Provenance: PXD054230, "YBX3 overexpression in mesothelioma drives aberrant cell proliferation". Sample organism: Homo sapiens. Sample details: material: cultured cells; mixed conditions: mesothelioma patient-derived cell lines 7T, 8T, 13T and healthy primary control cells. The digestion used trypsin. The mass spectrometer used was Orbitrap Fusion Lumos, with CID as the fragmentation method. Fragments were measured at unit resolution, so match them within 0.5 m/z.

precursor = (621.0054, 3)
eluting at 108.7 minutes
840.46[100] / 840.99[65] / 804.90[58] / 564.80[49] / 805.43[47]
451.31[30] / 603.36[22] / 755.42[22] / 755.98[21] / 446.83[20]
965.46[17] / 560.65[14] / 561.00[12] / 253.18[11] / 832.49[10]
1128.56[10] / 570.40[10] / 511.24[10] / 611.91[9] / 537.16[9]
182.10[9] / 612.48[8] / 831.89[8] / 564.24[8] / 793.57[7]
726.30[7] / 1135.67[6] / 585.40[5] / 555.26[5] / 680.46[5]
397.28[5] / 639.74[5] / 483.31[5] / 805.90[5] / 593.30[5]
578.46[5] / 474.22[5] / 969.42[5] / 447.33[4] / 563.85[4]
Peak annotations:
182.10	y1
253.18	y2
726.30	y7
840.46	y8
969.42	y9
680.46	b3
793.57	b4
446.83	b5++
1135.67	b7
755.42	b11++
804.90	b12++
Match: [TMTpro]-LVYLVENPGGYVAY
Confidence: firm
Lower-ranked matches: n/a
PTMs: a TMTpro tag on the N-terminus; Molecular formula: C83[13C]7H134N16[15N]2O24; Monoisotopic mass: 1859.9994 Da; Intensity explained: 38%; Cleavages seen: 8 of 13; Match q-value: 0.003; Organism: Homo sapiens; Measured neutral mass: 1859.994 Da